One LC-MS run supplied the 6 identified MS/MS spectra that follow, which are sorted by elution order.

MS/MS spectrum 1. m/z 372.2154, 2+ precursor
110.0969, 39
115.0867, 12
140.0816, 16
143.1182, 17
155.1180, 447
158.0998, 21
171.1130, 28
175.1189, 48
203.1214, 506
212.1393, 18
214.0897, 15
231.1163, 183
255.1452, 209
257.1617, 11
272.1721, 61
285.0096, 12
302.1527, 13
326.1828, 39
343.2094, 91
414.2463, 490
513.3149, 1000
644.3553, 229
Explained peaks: 143.12 = int. VA-CO, 171.11 = int. VA, 175.12 = y1, 203.12 = a2, 231.12 = b2, 255.15 = y2-NH3, 257.16 = y5^2, 272.17 = y2, 302.15 = int. MVA, 326.18 = y3-NH3, 343.21 = y3, 414.25 = y4, 513.31 = y5, 644.36 = y6
Candidates, best first:
1. VMVAAPR, secure

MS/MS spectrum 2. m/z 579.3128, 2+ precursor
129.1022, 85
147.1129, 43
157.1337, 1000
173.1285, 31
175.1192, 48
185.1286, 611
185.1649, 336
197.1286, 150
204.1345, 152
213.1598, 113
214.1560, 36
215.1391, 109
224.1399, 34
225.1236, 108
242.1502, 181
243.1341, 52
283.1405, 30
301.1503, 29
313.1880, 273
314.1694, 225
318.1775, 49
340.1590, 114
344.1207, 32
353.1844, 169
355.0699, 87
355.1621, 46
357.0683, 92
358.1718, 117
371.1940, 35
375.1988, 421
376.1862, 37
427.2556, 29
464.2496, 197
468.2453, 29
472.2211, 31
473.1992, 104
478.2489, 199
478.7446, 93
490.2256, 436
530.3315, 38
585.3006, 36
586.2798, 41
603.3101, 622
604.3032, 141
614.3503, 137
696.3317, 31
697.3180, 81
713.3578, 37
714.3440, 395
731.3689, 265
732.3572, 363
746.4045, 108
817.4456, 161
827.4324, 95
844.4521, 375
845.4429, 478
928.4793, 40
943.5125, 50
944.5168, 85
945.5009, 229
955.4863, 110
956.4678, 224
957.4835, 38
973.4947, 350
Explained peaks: 129.10 = y1-H2O, 147.11 = y1, 157.13 = a2, 185.13 = b2, 204.13 = y2, 214.16 = int. LQ-CO, 215.14 = int. LQ(deam)-CO, 242.15 = int. LQ, 243.13 = int. LQ(deam), 301.15 = y3-NH3, 314.17 = b3, 318.18 = y3, 344.12 = int. DGNG, 358.17 = y4-NH3, 371.19 = int. Q(deam)LQ, 375.20 = y4, 427.26 = b4, 473.20 = y5-NH3, 478.25 = y9-H2O^2, 490.23 = y5, 585.30 = y6-H2O, 586.28 = y6-NH3, 603.31 = y6, 713.36 = y7-H2O, 714.34 = y7-NH3, 731.37 = y7, 827.43 = y8-NH3, 844.45 = y8, 955.49 = y9-H2O, 956.47 = y9-NH3, 973.49 = y9
Candidates, best first:
1. ALQ(deam)LQLDGNGK, secure

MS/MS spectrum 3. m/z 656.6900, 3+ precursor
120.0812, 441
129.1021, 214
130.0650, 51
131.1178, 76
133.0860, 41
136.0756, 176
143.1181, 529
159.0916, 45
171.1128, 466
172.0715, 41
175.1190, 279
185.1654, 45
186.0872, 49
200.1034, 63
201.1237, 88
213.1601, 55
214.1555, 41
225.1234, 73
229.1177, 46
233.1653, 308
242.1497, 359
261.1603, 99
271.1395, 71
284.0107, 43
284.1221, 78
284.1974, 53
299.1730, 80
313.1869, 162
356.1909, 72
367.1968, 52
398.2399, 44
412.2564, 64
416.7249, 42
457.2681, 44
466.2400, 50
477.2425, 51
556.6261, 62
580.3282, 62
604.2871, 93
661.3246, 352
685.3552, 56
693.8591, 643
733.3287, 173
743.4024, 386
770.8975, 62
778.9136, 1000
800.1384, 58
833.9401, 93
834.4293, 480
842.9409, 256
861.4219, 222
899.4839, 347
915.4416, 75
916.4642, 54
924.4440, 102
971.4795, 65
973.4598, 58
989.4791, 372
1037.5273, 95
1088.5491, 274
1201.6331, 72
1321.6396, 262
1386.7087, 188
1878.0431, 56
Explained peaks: 143.12 = a2, 159.09 = imm W, 171.11 = b2, 175.12 = y1, 185.17 = int. VL-CO, 186.09 = int. GQ, 200.10 = int. QA, 213.16 = int. VL, 214.16 = int. LQ-CO, 242.15 = int. LQ, 284.20 = b3, 299.17 = int. QAV, 313.19 = int. LQA, 356.19 = int. QAVG, 398.24 = int. VGQL, 412.26 = b4, 604.29 = y4, 693.86 = y11^2, 733.33 = y5, 743.40 = y12^2, 778.91 = y13^2, 833.94 = y14-H2O^2, 834.43 = y14-NH3^2, 842.94 = y14^2, 861.42 = y6, 899.48 = y15^2, 971.48 = y7-H2O, 989.48 = y7, 1088.55 = y8, 1201.63 = y9, 1386.71 = y11
Candidates, best first:
1. AVLQAVGQLVQKEQWDR, probable

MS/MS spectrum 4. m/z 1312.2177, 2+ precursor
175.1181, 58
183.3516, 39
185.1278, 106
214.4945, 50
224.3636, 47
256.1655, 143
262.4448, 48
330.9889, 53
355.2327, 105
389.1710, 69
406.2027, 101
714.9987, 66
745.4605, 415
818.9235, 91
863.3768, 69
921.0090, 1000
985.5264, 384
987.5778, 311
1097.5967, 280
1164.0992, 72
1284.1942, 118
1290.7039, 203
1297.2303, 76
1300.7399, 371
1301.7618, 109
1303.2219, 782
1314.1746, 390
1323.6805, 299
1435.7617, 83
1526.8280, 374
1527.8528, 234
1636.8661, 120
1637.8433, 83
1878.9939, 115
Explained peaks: 175.12 = y1, 185.13 = b2, 256.17 = b3, 355.23 = b4, 389.17 = y4-NH3, 406.20 = y4, 745.46 = y7, 818.92 = b16^2, 921.01 = y17^2, 985.53 = y18^2, 987.58 = y9, 1097.60 = b11, 1300.74 = y12, 1303.22 = precursor-H2O^2, 1323.68 = b13, 1526.83 = y14, 1636.87 = b16, 1878.99 = b18
Candidates, best first:
1. ALAVLGEEGTRPEALELELLLSSGR, probable

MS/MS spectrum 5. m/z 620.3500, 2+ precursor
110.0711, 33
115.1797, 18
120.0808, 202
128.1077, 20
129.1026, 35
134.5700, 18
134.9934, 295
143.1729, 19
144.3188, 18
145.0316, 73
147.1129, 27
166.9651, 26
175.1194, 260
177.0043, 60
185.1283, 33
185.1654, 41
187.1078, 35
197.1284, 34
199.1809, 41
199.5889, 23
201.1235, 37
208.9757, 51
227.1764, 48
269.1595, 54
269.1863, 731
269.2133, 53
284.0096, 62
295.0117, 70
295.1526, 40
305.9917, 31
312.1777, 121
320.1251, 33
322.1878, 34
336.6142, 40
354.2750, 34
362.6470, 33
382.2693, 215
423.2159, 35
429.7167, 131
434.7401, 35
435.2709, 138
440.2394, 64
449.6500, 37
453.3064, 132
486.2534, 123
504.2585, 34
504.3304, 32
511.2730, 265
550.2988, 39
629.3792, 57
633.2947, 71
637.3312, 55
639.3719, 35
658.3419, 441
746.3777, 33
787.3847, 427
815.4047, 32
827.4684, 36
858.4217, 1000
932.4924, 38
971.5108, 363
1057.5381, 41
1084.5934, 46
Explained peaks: 110.07 = imm H, 120.08 = imm F, 128.11 = a1, 175.12 = y1, 185.13 = int. LA, 199.18 = int. LL-CO, 227.18 = int. LL, 269.19 = b2, 295.15 = y2-NH3, 312.18 = y2, 354.28 = a3, 382.27 = b3, 423.22 = y3-NH3, 429.72 = y7^2, 440.24 = y3, 453.31 = b4, 486.25 = y8^2, 511.27 = y4, 658.34 = y5, 787.38 = y6, 858.42 = y7, 971.51 = y8, 1084.59 = y9
Candidates, best first:
1. (ac)-LLLAEFAQHR, secure

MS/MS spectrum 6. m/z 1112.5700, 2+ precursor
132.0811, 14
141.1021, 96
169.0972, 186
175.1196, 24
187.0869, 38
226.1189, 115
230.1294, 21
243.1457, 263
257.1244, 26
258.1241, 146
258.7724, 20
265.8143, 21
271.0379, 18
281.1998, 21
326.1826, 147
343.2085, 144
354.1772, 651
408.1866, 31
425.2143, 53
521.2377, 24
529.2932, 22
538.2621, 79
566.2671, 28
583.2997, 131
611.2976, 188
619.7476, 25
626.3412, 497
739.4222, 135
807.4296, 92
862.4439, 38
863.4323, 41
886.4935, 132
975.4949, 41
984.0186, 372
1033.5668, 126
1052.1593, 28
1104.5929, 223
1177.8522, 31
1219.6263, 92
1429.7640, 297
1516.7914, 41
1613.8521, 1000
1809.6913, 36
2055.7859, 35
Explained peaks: 141.10 = int. PA-CO, 169.10 = int. PA, 175.12 = y1, 226.12 = int. QP, 230.13 = a2, 257.12 = int. AGQ, 258.12 = b2, 326.18 = y3-NH3, 343.21 = y3, 354.18 = int. PAGQ, 529.29 = y4, 538.26 = int. PAGQPS, 583.30 = a6, 611.30 = b6, 626.34 = y5, 739.42 = y6, 807.43 = y14^2, 862.44 = y15-H2O^2, 886.49 = y7, 975.49 = y18-NH3^2, 984.02 = y18^2, 1033.57 = y8, 1104.59 = y9, 1219.63 = y10, 1429.76 = y12, 1516.79 = y13, 1613.85 = y14
Candidates, best first:
1. AWPAGQPSPLDAFFLPWPAR, secure

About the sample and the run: The sample originates from Homo sapiens. The digest was prepared with trypsin. Ion dissociation was performed by HCD.